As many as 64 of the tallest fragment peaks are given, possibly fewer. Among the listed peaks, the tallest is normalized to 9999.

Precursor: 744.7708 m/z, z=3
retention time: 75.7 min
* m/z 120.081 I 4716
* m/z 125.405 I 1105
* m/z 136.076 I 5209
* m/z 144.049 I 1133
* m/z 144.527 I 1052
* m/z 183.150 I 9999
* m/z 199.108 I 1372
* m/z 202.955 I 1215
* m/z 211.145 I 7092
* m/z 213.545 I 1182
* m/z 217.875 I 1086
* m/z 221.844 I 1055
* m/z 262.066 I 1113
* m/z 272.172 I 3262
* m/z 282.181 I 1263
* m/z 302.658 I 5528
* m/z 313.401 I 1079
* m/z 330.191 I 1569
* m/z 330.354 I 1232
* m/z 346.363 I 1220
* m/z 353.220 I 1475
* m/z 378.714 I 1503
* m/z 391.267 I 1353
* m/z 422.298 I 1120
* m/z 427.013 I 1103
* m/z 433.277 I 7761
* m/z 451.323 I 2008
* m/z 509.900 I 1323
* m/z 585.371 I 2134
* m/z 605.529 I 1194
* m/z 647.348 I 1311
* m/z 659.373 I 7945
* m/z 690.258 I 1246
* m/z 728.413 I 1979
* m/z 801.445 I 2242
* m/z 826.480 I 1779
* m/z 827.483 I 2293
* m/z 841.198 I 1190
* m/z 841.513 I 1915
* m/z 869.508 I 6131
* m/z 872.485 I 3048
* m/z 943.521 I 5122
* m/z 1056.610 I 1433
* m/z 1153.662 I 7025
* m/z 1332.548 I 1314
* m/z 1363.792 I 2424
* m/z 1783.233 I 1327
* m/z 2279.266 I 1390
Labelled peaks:
b3: 659.373
b1: 433.277
y11: 1153.662
b5: 869.508
y9: 943.521
y2: 272.172
y8: 872.485
y13: 1363.792
y7: 801.445
y5: 585.371
a5: 841.513
internal-PLAA: 353.220
y10: 1056.610
internal-PLA: 282.181
Best hit: [TMTpro]-QPEPLPLPLAASETLVPR - 99%
Formula: C96[13C]7H171N23[15N]2O29 | Precursor mass error: +2.5 ppm | Matched intensity: 43% | Bond coverage: 10 of 17 | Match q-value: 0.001 | Source protein: Pericentriolar material 1 protein (Pcm1, Q9R0L6) | Location: 1901-1918 | Species: Mus musculus | Precursor neutral mass: 2231.291 Da

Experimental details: Source species: Mus musculus. Conditions of this sample: material: whole brain. Enzyme: trypsin. Measured on Q Exactive HF-X (HCD).